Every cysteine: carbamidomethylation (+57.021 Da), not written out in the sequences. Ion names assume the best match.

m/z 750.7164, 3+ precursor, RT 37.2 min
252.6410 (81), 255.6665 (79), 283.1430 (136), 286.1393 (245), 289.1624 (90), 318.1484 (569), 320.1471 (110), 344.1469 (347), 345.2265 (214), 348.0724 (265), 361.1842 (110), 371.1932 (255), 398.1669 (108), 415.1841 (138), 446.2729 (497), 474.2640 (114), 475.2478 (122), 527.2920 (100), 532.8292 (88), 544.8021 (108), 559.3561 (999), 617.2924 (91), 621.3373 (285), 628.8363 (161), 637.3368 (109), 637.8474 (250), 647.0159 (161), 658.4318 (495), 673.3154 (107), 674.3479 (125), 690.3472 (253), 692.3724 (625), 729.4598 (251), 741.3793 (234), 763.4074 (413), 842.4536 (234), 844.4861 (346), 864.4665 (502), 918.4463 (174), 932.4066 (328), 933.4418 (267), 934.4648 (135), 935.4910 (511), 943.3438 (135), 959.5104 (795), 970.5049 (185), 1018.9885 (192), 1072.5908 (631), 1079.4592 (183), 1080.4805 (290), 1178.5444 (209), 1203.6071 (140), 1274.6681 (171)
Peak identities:
345.2265,y(3)
446.2729,y(4)
559.3561,y(5)
658.4318,y(6)
729.4598,y(7)
844.4861,y(8)
959.5104,y(9)
1072.5908,y(10)
932.4066,b(10)
1079.4592,b(11)
1178.5444,b(12)
398.1669,b(5)-H2O
286.1393,int(DAV)
344.1469,int(LDD)
415.1841,int(LDDA)
Candidate: SEAGAAQSTEFVLDDAVITLGR (90%)
Modified residues: none
Calculated mass: 2249.1176 Da
Mass error: +4.4 ppm
Cleavages seen: 10 of 21
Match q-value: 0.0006

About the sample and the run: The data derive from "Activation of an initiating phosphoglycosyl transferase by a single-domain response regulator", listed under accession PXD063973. Sample organism: Myxococcus xanthus DK 1622. Sample details: strain: DK1622 background; material: cells. Digestion: trypsin. MS instrument: Orbitrap Exploris 480 | fragmentation: HCD.